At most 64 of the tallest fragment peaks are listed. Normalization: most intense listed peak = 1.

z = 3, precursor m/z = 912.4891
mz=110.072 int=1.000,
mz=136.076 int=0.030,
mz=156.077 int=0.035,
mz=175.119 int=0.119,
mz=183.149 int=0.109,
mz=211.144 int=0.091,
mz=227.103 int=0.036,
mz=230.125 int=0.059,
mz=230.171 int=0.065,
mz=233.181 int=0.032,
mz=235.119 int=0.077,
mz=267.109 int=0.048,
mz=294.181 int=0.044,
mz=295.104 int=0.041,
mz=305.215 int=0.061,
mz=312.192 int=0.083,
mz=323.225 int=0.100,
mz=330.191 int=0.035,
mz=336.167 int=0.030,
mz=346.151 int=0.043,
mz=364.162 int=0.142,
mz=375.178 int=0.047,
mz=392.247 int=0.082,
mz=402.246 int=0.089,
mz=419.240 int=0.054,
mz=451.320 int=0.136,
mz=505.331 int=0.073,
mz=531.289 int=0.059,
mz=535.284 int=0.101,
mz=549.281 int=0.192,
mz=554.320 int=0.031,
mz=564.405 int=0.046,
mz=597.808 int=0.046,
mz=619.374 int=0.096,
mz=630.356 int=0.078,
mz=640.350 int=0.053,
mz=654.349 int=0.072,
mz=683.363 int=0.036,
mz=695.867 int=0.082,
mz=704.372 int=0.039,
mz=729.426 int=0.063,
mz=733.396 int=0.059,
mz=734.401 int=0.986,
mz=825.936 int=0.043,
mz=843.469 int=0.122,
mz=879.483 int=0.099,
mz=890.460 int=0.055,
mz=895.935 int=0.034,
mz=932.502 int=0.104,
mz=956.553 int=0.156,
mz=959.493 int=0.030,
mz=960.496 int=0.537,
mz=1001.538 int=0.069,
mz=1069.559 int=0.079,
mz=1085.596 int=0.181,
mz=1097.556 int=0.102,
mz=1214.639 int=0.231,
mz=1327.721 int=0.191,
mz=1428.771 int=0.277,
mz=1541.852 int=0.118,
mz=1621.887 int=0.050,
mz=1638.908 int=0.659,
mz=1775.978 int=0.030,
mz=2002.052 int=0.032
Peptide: (tmtpro)-SINDPEHPLTLEELNVVEQVR
Conf.: 0.99
Mods: a TMTpro tag on the N-terminus | Theoretical neutral mass: 2734.4462 Da | Mass error: -0.3 ppm | Intensity explained: 87% | Cleavages seen: 18 of 20 | Protein: Cytosolic iron-sulfur assembly component 2B (CIAO2B, Q9Y3D0)
Explained peaks: 110.072 imm. H, 175.119 y1, 183.149 internal PL-CO, 211.144 internal PL, 227.103 internal PE, 235.119 internal HP, 267.109 internal EH, 294.181 internal PLT-H2O, 305.215 whole tag, 312.192 internal PLT, 346.151 internal PEH-H2O, 364.162 internal PEH, 392.247 b1, 402.246 y3, 505.331 b2, 531.289 y4, 549.281 b7^2, 554.320 internal PLTLE, 597.808 b8^2, 619.374 b3, 630.356 y5, 654.349 b9^2, 683.363 internal PLTLEE, 695.867 b10-H2O^2, 729.426 y6, 734.401 b4, 825.936 b12^2, 843.469 y7, 879.483 y15-H2O^2, 890.460 b13^2, 932.502 a6, 956.553 y8, 960.496 b6, 1001.538 y17^2, 1069.559 a7, 1085.596 y9, 1097.556 b7, 1214.639 y10, 1327.721 y11, 1428.771 y12, 1541.852 y13, 1621.887 y14-NH3, 1638.908 y14, 1775.978 y15, 2002.052 y17

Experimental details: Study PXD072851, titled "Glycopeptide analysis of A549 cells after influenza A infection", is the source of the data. Proteins were cut into peptides with trypsin. Peptides were fragmented with HCD.